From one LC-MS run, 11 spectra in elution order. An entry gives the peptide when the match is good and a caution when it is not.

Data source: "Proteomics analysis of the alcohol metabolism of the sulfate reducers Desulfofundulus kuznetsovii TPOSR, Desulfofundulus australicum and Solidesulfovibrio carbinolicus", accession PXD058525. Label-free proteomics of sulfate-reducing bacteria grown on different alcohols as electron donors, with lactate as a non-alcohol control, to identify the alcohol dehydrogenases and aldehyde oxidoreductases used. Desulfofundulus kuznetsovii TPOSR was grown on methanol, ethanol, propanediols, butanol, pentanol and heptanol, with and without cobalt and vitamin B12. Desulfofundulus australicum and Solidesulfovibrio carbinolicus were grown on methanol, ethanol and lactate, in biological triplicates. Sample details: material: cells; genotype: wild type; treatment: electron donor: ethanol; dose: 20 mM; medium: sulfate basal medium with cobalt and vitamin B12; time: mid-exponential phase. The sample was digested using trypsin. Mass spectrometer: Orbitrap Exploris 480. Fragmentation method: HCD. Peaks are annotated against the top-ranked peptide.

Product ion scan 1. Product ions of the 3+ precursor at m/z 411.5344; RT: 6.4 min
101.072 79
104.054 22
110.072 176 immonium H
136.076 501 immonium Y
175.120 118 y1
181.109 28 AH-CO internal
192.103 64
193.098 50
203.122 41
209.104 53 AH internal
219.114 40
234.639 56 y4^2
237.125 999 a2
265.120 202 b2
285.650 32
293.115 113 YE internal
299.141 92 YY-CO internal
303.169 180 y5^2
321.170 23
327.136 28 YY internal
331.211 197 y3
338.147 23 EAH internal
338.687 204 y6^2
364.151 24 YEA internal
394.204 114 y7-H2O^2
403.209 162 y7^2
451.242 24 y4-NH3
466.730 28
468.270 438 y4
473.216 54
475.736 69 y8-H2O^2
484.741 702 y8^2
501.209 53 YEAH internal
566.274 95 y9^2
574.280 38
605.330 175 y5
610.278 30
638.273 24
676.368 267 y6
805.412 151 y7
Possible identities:
#1 TYYEAHHGVR (99%)
PTMs: none; Neutral mass: 1231.581 Da

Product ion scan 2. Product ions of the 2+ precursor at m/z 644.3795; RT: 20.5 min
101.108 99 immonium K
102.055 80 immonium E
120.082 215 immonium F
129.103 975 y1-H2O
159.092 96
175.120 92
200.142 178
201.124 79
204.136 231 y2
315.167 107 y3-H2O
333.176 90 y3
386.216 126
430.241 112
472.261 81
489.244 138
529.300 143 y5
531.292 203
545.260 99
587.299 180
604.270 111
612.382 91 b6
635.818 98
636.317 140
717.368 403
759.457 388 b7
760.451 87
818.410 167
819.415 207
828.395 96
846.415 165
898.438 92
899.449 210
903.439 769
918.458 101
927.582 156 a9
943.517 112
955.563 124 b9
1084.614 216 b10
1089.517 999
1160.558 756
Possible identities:
#1 VRVTGVFPVEGK (90%)
PTMs: none; Neutral mass: 1286.744 Da
Likely interfering peptide: KAWGEWTASRP (2+, m/z 644.83): b3 386.216, y4 430.241, y6 717.368, y7 846.415, y9 1089.517

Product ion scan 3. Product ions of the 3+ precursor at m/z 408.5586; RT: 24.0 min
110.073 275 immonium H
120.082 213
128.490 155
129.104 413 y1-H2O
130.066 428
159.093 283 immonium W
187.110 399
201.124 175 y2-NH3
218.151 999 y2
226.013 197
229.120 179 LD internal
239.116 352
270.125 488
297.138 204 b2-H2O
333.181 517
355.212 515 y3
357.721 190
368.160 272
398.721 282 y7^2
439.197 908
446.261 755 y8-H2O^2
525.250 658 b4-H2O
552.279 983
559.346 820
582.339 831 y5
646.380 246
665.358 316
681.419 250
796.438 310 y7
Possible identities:
#1 QWLDVNIHAK (90%)
PTMs: none; Neutral mass: 1222.654 Da
Likely interfering peptide: THEALILLDAK (3+, m/z 408.58): b2 239.116, y3 333.181, b3 368.160, b4 439.197, b5 552.279, y5 559.346

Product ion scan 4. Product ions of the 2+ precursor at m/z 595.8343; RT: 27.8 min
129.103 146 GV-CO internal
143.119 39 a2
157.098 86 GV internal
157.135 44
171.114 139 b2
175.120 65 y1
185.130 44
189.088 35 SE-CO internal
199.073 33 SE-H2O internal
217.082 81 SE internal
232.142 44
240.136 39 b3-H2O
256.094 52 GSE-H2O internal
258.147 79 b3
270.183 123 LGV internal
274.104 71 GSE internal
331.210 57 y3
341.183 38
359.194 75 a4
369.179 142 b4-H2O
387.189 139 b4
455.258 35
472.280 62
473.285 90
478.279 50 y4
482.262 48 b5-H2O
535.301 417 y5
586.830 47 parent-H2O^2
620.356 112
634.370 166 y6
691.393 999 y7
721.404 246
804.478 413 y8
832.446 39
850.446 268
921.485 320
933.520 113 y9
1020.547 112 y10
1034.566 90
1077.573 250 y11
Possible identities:
#1 LGSELGVGFGVR (99%)
PTMs: none; Neutral mass: 1189.654 Da

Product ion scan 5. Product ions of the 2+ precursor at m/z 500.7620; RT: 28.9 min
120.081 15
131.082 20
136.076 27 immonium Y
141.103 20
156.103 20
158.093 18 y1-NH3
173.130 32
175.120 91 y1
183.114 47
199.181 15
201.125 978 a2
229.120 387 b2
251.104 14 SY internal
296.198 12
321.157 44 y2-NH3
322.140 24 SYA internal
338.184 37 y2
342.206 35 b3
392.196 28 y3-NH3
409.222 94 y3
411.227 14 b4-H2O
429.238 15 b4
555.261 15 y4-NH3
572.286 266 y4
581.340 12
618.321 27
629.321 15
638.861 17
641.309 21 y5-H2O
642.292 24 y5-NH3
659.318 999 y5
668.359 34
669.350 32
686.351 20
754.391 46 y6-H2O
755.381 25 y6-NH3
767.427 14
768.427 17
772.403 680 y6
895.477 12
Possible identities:
#1 DLLSYAYR (99%)
PTMs: none; Neutral mass: 999.509 Da

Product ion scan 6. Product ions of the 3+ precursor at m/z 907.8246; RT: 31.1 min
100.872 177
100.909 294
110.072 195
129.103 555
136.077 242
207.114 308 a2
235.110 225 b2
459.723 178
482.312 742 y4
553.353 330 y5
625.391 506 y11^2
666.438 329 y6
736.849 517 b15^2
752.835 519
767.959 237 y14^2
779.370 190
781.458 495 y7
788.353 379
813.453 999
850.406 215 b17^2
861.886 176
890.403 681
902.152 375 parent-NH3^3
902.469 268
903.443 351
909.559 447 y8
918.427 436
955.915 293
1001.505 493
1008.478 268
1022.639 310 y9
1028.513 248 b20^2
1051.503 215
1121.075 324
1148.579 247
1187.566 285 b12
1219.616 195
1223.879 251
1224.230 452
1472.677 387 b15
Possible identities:
#1 FSIGPGRDQGGDLGDVQIKDLAPPLR (90%)
PTMs: none; Neutral mass: 2720.452 Da
Likely interfering peptide: MEGHNVLHPMGWDAFGMPAENAAIK (3+, m/z 908.43): y8 813.453, b8 918.427, y11 1148.579, y12 1219.616

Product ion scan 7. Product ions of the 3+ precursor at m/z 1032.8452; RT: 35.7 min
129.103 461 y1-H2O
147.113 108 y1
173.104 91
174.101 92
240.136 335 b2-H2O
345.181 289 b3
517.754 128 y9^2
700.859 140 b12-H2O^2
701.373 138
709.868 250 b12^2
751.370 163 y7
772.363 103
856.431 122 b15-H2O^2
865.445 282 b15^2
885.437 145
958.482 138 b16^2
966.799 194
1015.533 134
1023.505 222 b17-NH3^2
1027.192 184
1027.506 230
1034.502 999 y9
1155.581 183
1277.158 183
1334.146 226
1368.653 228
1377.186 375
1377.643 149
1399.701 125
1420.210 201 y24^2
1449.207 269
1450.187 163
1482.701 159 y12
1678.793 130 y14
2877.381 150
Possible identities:
#1 EKSPYLLQHAHNPVDWFPWGEEAFAK (90%)
PTMs: none; Neutral mass: 3095.514 Da

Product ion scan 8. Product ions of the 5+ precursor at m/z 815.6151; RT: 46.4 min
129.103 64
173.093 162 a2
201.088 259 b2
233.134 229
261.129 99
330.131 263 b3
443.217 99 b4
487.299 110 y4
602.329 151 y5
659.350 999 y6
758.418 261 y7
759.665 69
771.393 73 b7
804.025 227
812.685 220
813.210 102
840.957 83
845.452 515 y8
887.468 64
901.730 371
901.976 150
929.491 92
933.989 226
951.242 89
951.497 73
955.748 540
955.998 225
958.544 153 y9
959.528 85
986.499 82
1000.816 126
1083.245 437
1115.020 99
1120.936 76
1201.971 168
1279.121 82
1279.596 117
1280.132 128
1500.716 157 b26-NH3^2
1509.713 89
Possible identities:
#1 AEEISQIIEQQIQHYESRVEMSETGTVLSVGDQIAR (90%)
PTMs: none; Neutral mass: 4073.039 Da

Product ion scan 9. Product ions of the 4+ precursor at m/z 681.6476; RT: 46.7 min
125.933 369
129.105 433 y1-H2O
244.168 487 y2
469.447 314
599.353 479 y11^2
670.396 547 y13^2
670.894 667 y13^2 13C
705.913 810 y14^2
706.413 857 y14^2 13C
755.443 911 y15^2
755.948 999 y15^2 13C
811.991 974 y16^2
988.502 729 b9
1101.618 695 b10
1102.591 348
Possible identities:
#1 KLLDGQFDAIIVAAAGLNRLELSAPK (90%)
PTMs: none; Neutral mass: 2722.561 Da

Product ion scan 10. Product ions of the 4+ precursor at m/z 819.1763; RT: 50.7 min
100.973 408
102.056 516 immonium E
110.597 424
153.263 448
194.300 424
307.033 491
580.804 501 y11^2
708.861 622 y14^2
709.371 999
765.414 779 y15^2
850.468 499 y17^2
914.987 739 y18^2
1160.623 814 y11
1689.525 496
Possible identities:
#1 GLSQISDSSALESAVEAVLAANPAEVEAFRGGK (60%)
Neutral mass: 3272.676 Da

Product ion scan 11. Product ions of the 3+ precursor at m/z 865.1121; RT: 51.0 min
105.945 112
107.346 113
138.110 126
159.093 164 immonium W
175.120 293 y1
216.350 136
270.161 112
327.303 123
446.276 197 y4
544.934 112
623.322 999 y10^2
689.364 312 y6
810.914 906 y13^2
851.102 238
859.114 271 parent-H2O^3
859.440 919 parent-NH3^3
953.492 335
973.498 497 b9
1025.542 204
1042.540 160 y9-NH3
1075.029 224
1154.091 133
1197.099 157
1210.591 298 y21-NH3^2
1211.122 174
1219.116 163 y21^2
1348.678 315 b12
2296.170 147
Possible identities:
#1 RSAETVLTDLFDWVRDNEASLR (90%)
PTMs: none; Neutral mass: 2592.314 Da